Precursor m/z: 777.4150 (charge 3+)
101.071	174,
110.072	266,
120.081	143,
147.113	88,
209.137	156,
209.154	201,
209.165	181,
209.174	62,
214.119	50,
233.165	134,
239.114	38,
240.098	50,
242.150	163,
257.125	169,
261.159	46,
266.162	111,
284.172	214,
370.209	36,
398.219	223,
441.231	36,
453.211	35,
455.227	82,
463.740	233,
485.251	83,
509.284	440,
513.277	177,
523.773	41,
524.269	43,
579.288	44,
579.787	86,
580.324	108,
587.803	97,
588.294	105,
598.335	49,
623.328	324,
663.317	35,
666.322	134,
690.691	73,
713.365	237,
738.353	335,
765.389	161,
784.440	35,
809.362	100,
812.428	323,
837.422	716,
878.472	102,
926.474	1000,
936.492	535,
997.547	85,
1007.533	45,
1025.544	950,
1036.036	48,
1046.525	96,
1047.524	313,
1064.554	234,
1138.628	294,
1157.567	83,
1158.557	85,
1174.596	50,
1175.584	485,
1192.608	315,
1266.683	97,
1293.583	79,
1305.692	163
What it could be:
1. FIHSLDVNVIQQVVDNPQHK | high, 99%
Modified residues: none
Error: +2.3 ppm
Explained intensity: 85%
Cleavages seen: 17 of 19
Order not shown by the fragments: F1-I2, P17-Q18
Marked peaks: b8 (926.474), b9 (1025.544), y7 (837.422), y8 (936.492), y10-NH3 (1175.584), y4 (509.284), y6 (738.353), y5 (623.328), b7 (812.428), y10 (1192.608), y9-NH3 (1047.524), b10 (1138.628), imm. H (110.072), b6 (713.365), y9 (1064.554), b8 2+ (463.740), b3 (398.219), y2 (284.172), b9 2+ (513.277), imm. Q (101.071), internal QQ (257.125), internal IQ (242.150), y11 (1305.692), imm. F (120.081), a2 (233.165), y2-H2O (266.162), b5-H2O (580.324), y10-NH3 2+ (588.294), y10-H2O 2+ (587.803), b11 (1266.683), y1 (147.113), a9 (997.547), b4 (485.251), b8-NH3 2+ (455.227), y18 3+ (690.691), internal VN (214.119), y10-H2O (1174.596), b5 (598.335), b2 (261.159), b9-H2O (1007.533), y9-NH3 2+ (524.269), y9-H2O 2+ (523.773), internal IQQ (370.209), a7 (784.440), internal HSLD (453.211)

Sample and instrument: The sample under study is from Homo sapiens. Ion dissociation was performed by HCD.